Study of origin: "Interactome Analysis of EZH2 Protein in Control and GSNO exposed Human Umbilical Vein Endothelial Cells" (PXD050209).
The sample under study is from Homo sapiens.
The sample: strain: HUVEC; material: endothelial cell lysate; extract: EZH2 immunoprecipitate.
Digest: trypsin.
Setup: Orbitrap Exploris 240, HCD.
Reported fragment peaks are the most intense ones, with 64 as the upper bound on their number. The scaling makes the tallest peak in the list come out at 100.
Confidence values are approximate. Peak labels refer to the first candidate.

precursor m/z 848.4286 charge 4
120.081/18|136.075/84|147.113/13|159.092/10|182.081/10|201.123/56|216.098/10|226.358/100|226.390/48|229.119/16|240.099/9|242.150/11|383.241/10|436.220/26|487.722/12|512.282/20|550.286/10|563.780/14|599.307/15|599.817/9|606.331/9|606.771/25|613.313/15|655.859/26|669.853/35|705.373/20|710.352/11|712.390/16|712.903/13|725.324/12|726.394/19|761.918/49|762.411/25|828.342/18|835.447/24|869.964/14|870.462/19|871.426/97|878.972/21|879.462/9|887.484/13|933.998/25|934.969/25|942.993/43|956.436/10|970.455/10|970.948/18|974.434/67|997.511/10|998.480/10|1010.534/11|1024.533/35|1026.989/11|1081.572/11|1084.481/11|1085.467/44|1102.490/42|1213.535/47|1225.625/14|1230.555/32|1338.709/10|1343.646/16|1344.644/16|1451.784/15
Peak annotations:
147.113  y1 +K
383.241  y3 +HV
512.282  y4 +E
871.426  y7 +PFD
436.220  y7++
974.434  y8 +C
487.722  y8++
1102.490  y9 +Q
1230.555  y10 +Q
1343.646  y11 +L
970.455  y16++
1026.989  y17++ +I
229.119  b2 +DL
828.342  b7
956.436  b8 +K
563.780  b10++ +GL
1225.625  b11 +V
613.313  b11++
1338.709  b12 +L
669.853  b12++
1451.784  b13 +I
726.394  b13++
761.918  b14++ +A
835.447  b15++ +F
878.972  b16++ +S
942.993  b17++ +Q
1024.533  b18++ +Y
1084.481  y9-H2O
1085.467  y9-NH3
1213.535  y10-NH3
606.771  y10-H2O++
869.964  b16-H2O++
870.462  b16-NH3++
933.998  b17-H2O++
201.123  a2
216.098  SQ internal
242.150  LQ internal
725.324  PFDEHV internal
120.081  imm. F
136.075  imm. Y
970.948  y16++ M+1
1344.644  y11 M+1
Ranking: {"DLGEEHFKGLVLIAFSQYLQQCPFDEHVK": 0.99}
PTMs: none; Chemical formula: C156H232N38O45S; Calculated monoisotopic mass: 3389.6754 Da; Precursor mass error: +2.9 ppm; Share of listed intensity explained: 72%; Cleavages seen: 19 of 28; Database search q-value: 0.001; Taxon: Bos taurus